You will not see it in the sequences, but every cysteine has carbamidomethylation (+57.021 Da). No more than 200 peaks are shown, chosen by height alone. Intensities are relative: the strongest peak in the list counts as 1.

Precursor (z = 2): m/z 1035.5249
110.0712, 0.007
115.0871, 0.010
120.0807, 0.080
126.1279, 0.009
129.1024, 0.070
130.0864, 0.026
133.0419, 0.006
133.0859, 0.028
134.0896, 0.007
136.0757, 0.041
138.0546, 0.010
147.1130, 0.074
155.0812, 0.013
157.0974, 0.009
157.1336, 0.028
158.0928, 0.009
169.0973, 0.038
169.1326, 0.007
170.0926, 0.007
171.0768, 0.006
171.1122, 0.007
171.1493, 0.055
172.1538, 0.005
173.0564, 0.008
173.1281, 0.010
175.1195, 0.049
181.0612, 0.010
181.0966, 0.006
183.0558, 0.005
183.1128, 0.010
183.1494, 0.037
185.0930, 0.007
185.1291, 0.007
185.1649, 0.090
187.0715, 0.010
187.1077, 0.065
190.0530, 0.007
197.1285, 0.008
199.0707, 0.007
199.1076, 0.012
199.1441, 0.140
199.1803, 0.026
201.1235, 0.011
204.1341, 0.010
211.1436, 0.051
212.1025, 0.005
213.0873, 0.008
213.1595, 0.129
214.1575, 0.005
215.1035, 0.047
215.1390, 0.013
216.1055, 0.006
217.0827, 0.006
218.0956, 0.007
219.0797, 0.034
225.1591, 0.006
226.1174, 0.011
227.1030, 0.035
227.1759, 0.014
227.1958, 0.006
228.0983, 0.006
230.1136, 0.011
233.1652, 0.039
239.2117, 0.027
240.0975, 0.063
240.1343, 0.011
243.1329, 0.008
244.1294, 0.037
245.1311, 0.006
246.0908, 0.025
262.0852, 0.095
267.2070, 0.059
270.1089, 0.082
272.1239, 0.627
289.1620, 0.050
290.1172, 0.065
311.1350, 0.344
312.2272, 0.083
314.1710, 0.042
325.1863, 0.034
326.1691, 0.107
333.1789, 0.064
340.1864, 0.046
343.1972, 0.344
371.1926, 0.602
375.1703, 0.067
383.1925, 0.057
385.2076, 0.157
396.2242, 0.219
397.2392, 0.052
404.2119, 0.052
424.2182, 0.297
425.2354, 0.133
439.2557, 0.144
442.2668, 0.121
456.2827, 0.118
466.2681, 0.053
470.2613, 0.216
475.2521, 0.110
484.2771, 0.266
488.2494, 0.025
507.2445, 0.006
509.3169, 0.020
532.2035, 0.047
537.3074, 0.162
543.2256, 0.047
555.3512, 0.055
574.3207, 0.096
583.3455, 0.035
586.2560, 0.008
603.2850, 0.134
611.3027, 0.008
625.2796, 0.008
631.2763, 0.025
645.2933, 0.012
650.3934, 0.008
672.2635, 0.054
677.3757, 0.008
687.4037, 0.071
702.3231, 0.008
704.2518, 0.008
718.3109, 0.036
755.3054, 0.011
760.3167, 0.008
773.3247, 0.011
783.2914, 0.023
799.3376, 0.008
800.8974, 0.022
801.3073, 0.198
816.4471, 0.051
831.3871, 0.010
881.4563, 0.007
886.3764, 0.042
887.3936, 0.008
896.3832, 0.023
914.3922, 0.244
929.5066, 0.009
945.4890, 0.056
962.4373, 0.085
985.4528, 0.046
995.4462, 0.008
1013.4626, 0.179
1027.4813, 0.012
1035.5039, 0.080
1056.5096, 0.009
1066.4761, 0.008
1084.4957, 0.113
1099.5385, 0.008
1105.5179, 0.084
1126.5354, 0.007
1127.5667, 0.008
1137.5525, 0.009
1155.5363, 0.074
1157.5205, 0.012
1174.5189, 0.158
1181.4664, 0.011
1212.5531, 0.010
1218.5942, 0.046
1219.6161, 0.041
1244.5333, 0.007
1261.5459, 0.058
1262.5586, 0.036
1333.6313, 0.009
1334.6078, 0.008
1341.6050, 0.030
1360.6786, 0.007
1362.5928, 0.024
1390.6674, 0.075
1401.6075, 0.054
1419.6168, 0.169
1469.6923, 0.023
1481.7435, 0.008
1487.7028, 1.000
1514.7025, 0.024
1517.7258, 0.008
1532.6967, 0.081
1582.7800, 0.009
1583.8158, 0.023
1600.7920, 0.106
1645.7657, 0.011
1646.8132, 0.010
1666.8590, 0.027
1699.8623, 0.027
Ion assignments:
| m/z | ion |
|---|---|
| 147.1130 | y1 |
| 333.1789 | y3 |
| 404.2119 | y4 |
| 475.2521 | y5 |
| 574.3207 | y6 |
| 687.4037 | y7 |
| 816.4471 | y8 |
| 945.4890 | y9 |
| 1105.5179 | y10 |
| 1218.5942 | y11 |
| 1333.6313 | y12 |
| 1487.7028 | y14 |
| 1600.7920 | y15 |
| 800.8974 | y15^2 |
| 1699.8623 | y16 |
| 157.0974 | b2 |
| 272.1239 | b3 |
| 371.1926 | b4 |
| 470.2613 | b5 |
| 583.3455 | b6 |
| 130.0864 | y1-17 |
| 1469.6923 | y14-18 |
| 1582.7800 | y15-18 |
| 129.1024 | a2 |
| 244.1294 | a3 |
| 343.1972 | a4 |
| 442.2668 | a5 |
| 555.3512 | a6 |
| 270.1089 | int PGD |
| 312.2272 | int VVL |
| 314.1710 | int DVV |
| 383.1925 | int LPGD |
| 532.2035 | int LCEE |
| 543.2256 | int PGDLC |
| 672.2635 | int PGDLCE |
| 133.0419 | Imm-C(cam) |
| 245.1311 | a3 13C |
Interpretation: VGDVVLPGDLCEEIVAAGEK (confident)
Mods: only the fixed ones
Molecular formula: C89H148N22O32S
Calculated monoisotopic mass: 2069.0351 Da
Precursor mass error: +0.1 ppm
Bond coverage: 16 of 19
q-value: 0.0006
Protein: Exosome complex component RRP40 (LOC126912489, A0A2H1WJT5)
Species: Spodoptera frugiperda
Residues whose order the peaks leave open: V1-G2, P7-G8, G18-E19

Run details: The study covers Spodoptera frugiperda and Trichoplusia ni. Sample conditions: strain: Sf21; material: cells; extract: tryptic peptides, high pH reversed-phase prefractionated; method: MaxQuant Andromeda peak list, HCD FTMS. The proteins underwent trypsin digestion. Fragment m/z values are singly charged equivalents where a charge could be assigned, and as recorded otherwise.